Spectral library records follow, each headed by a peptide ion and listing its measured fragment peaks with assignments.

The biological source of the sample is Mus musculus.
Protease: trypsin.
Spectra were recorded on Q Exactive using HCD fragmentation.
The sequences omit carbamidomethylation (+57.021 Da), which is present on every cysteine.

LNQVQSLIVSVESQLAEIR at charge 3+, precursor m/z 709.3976
159.1122 / 223 int. VS-CO
175.1182 / 462 y_1
187.1070 / 175 int. VS
198.0863 / 80 int. QS-H2O
199.0707 / 138 int. ES-H2O
201.1225 / 200 int. SL
216.0970 / 138 int. QS
217.0808 / 135 int. ES
227.0648 / 78
228.1334 / 164 b_2
229.1177 / 101 int. VE
243.1081 / 128 int. NQ
243.1324 / 99 int. EI
245.0759 / 257
271.1757 / 99 y_2-NH3
282.1796 / 95
288.2020 / 645 y_2
311.1702 / 76 int. QSL-H2O
316.1490 / 90 int. SVE
327.1285 / 72
329.1812 / 111 int. QSL
339.1647 / 90 b_3-NH3
342.1760 / 76 int. NQV
356.1917 / 224 b_3
410.2387 / 110
417.2440 / 335 y_3
435.2701 / 323
445.7210 / 73
455.2601 / 141 b_4
473.1454 / 802
488.2813 / 560 y_4
538.2969 / 77
583.3171 / 88 b_5
601.3651 / 480 y_5
637.3639 / 85
651.3412 / 213
670.3477 / 142 b_6
712.3987 / 88 y_6-NH3
729.4226 / 238 y_6
765.4283 / 82 b_7-H2O
766.4075 / 186 b_7-NH3
780.3852 / 265
783.4344 / 327 b_7
785.3943 / 139
816.4553 / 854 y_7
820.9141 / 464
876.9249 / 77
879.4928 / 95 b_8-NH3
885.4360 / 336
891.4231 / 139
896.5186 / 197 b_8
908.4449 / 335
922.3749 / 100
927.4880 / 135 y_8-H2O
941.9764 / 247
945.4975 / 1000 y_8
993.4126 / 206
1021.5259 / 137
1044.5663 / 235 y_9
1078.4955 / 152
1106.4923 / 186
1113.5842 / 83 y_10-H2O
1131.5975 / 626 y_10
1230.6650 / 287 y_11
Estimated probability: 99%

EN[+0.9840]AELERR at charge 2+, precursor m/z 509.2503
72.0811 / 74
74.0603 / 30
84.0445 / 144 imm. E-H2O
84.0810 / 111
86.0965 / 298 imm. L/I
101.0708 / 42
102.0549 / 193 a_1
105.0657 / 63
110.0711 / 41
112.0867 / 154 imm. R-NH3
115.0863 / 41
129.1017 / 115
131.0810 / 47
133.0424 / 28
136.0752 / 47
154.0857 / 58
155.0809 / 35
157.1077 / 26 y_1-H2O
158.0918 / 54 y_1-NH3
159.0758 / 45 int. N[+0.9840]A-CO
166.1130 / 145
173.0912 / 63 int. AE-CO
173.1279 / 27
175.1182 / 469 y_1
187.0707 / 28 int. N[+0.9840]A
197.1276 / 66
199.0704 / 57
199.1796 / 92
201.0861 / 93 int. AE
217.0810 / 38 a_2
227.0652 / 71 b_2-H2O
227.1745 / 32
243.1329 / 24 int. EL
245.0758 / 102 b_2
270.1075 / 29
287.1760 / 145 y_4(2+)
298.1024 / 55 b_3-H2O
302.8752 / 34
313.2078 / 48 y_2-H2O
314.1922 / 61 y_2-NH3
316.1128 / 61 b_3
331.2188 / 198 y_2
351.6976 / 40 y_5(2+)
387.2156 / 1000 y_6(2+)
395.6924 / 28
427.1440 / 51 b_4-H2O
436.2149 / 38 y_7-NH3(2+)
443.2356 / 102 y_3-NH3
444.7291 / 176 y_7(2+)
445.1545 / 37 b_4
460.2609 / 24 y_3
500.2435 / 334 p-H2O(2+)
556.3188 / 154 y_4-NH3
573.3450 / 35 y_4
599.3127 / 26
617.3243 / 30
667.3503 / 39
685.3610 / 71 y_5-NH3
756.3994 / 55 y_6-NH3
769.3253 / 40
773.3554 / 39
843.3753 / 34 b_7
861.3898 / 54
871.4271 / 27 y_7-NH3
Estimated probability: 99%